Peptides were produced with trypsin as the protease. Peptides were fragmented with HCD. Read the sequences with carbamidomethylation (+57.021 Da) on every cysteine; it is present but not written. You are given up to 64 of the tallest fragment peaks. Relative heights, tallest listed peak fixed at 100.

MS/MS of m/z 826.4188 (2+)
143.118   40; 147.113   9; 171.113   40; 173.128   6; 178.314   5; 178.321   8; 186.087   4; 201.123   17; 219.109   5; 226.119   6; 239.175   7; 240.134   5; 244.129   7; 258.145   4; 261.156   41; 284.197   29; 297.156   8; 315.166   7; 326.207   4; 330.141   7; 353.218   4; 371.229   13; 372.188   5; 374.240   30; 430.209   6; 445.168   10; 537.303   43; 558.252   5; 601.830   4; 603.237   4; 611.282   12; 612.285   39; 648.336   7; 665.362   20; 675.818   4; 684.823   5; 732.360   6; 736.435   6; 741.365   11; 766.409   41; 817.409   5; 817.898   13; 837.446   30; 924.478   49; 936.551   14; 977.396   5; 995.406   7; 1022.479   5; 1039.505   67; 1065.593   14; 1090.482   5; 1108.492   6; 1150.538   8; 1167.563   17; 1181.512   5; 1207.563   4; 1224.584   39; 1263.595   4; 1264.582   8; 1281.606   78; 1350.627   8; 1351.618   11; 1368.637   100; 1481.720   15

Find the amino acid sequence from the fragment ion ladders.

The precursor at m/z 826.4188 with charge 2+ has a neutral mass of 1650.823 Da.

y ladder, read from the C-terminal end, beginning with water plus a proton (19.018):
y1 147.113: +128.095 = K
y2 261.156: +114.043 = N
y3 374.240: +113.084 = L/I
y4 537.303: +163.063 = Y
y5 665.362: +128.059 = Q
y6 766.409: +101.047 = T
y7 837.446: +71.037 = A
y8 924.478: +87.032 = S
y9 1039.505: +115.027 = D
y10 1167.563: +128.058 = Q
y11 1224.584: +57.021 = G
y12 1281.606: +57.022 = G
y13 1368.637: +87.031 = S
y14 1481.720: +113.083 = L/I
From the end of the y ladder to the whole peptide (MH+): 170.11 = a gap (could be A + V, or G + L/I, in either order)

Take a proton (1.007) as the start and read the b series from the N-terminus:
b2 171.113: +170.106 = a gap (could be A + V, or G + L/I, in either order)
b3 284.197: +113.084 = L/I
b4 371.229: +87.032 = S

That gives [gap 170.106]LSGGQDSATQYLNK; these steps do not settle the rest. I and L are not distinguished.

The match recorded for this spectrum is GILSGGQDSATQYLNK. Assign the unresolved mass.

170.106 = GI (calculated 170.106)
Peptide mass: 1650.821 Da (calculated).

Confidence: 0.99
Ions assigned: y1 147.113, y2 261.156, y3 374.240, y4 537.303, y5 665.362, y6 766.409, y7 837.446, y8 924.478, y9 1039.505, y10 1167.563, y11 1224.584, y12 1281.606, y13 1368.637, y13 2+ 684.823, y14 1481.720, y14 2+ 741.365, b2 171.113, b3 284.197, b4 371.229, y2-NH3 244.129, y5-NH3 648.336, y9-NH3 1022.479, y10-NH3 1150.538, y11-NH3 1207.563, y12-H2O 1263.595, y12-NH3 1264.582, y13-H2O 1350.627, y13-NH3 1351.618, y13-H2O 2+ 675.818, y14-H2O 2+ 732.360, b4-H2O 353.218, a2 143.118, prec-H2O 2+ 817.409, prec-NH3 2+ 817.898, internal-LS-CO 173.128, internal-GQ 186.087, internal-LS 201.123, internal-LSG-H2O 240.134, internal-LSG 258.145, internal-LSGG 315.166, internal-SGGQ 330.141